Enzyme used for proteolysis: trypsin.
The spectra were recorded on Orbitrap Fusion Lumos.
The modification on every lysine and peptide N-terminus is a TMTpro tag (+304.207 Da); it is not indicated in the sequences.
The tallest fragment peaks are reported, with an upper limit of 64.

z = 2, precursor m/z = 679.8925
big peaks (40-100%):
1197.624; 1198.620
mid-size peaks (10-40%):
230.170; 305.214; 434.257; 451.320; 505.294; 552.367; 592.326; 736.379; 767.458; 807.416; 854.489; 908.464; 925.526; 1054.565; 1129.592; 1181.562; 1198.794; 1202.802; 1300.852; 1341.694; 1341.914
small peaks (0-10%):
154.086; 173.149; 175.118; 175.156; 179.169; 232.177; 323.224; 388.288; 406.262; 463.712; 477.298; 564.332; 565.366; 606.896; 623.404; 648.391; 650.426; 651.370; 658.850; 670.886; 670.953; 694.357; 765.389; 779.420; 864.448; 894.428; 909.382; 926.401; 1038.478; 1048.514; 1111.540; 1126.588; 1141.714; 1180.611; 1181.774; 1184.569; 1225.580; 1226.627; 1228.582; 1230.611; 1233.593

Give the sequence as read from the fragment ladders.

The precursor at m/z 679.8925, charge 2+, has a neutral mass of 1357.770 Da.

The y ions, taken from the C-terminus, build up from water plus a proton (19.018):
y1 451.320: +432.302 = K(+304.21)
y2 552.367: +101.047 = T
y3 623.404: +71.037 = A
y5 767.458: +144.054 = a gap that fits G + S (order open)
y6 854.489: +87.031 = S
y7 925.526: +71.037 = A
From: last y ion; to: whole peptide (MH+); difference: 433.25 = E with the terminal +304.21

b ladder as read from the N-terminus, with a proton (1.007) as the base:
b1 434.257: +433.250 = E with the terminal +304.21
b2 505.294: +71.037 = A
b3 592.326: +87.032 = S
b5 736.379: +144.053 = a gap that fits G + S (order open)
b6 807.416: +71.037 = A
b7 908.464: +101.048 = T
Mass difference, last b ion to MH+ minus H2O: 432.30 = K(+304.21)

These steps get as far as EAS{144.053}ATK, leaving the gaps open.

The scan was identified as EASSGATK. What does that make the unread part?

SG accounts for the 144.053 gap (calc. 144.053).
The whole peptide comes to 1357.770 Da, against 1357.770 measured.

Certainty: almost certain
Peaks accounted for:
* 451.320 = y1
* 552.367 = y2
* 623.404 = y3
* 767.458 = y5
* 854.489 = y6
* 925.526 = y7
* 434.257 = b1
* 505.294 = b2
* 592.326 = b3
* 736.379 = b5
* 807.416 = b6
* 908.464 = b7
* 406.262 = a1
* 477.298 = a2
* 564.332 = a3
* 779.420 = a6
* 670.886 = precursor-H2O 2+
* 305.214 = tag ion